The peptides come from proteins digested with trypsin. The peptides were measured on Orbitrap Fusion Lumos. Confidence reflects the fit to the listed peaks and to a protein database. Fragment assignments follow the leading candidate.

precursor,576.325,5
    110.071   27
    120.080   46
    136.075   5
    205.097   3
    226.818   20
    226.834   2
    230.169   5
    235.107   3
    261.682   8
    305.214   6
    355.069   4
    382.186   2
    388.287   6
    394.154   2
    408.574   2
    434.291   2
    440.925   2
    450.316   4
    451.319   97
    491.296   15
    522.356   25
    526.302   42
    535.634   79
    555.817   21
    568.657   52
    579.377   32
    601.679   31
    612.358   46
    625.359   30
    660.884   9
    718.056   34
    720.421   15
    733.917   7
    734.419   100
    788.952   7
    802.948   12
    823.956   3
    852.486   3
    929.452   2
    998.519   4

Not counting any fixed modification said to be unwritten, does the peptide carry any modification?
Yes, namely a TMTpro tag on the N-terminus, a TMTpro tag on K1 and a TMTpro tag on K17.

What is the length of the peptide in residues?
The peptide has 17 residues.

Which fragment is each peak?
* 734.419 = b7++
* 451.319 = y1+
* 535.634 = b8+++
* 568.657 = b9+++
* 120.080 = imm. F
* 612.358 = b5++
* 718.056 = b13+++
* 579.377 = y3+
* 601.679 = b10+++
* 625.359 = b11+++
* 110.071 = imm. H
* 522.356 = y2+
* 555.817 = b4++
* 491.296 = b3++
* 802.948 = b8++
* 660.884 = b6++
* 261.682 = y2++
* 305.214 = intact tag
* 136.075 = imm. Y
* 852.486 = b9++
* 205.097 = internal FG
* 235.107 = internal AY
* 382.186 = internal PFH
* 434.291 = y1-NH3+

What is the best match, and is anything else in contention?
[+304.2071]-K[+304.2071]EDELPFHVVAYDFGAK[+304.2071]
Probability: 99%
Runners-up: nothing close

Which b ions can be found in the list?
b3, b4, b5, b6, b7, b8, b9, b10, b11 and b13.

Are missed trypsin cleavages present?
1 in total, after K1.

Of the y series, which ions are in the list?
y1, y2 and y3.

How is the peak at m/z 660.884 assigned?
mz=660.884; ion=b6++; description=the first 6 residues (KEDELP), charge 2+